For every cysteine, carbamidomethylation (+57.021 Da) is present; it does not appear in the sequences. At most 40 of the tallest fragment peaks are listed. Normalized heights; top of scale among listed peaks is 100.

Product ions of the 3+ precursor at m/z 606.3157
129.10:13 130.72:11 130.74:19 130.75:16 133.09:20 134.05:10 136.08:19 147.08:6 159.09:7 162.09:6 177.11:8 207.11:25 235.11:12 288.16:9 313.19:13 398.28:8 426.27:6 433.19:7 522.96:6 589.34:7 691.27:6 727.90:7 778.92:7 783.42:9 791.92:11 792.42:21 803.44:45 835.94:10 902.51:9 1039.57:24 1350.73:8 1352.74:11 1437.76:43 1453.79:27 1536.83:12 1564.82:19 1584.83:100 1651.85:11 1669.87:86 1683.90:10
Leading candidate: FSETGAGKHVPRAVFVD - 0.99
Precursor mass error: -0.8 ppm
Backbone bonds with an ion: 10 of 16
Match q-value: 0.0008
Neutral mass: 1815.925 Da
Order taken from the database: G5-K8, P11-V14
Fragment annotation: y1 +D = 134.05, y7 = 803.44, y8 +V = 902.51, y9 +H = 1039.57, y13 = 1352.74, y14 +T = 1453.79, y15²⁺ +E = 791.92, y16 +S = 1669.87, b2 +FS = 235.11, b14 = 1437.76, b15 +F = 1584.83, b16 +V = 1683.90, y15-H2O = 1564.82, y16-H2O = 1651.85, a2 = 207.11, y15²⁺ iso1 = 792.42

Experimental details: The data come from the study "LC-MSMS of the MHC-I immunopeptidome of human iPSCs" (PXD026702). Sample origin: Homo sapiens. The spectra come from peptides that were not subjected to protease digestion. Acquisition was done on Q Exactive HF.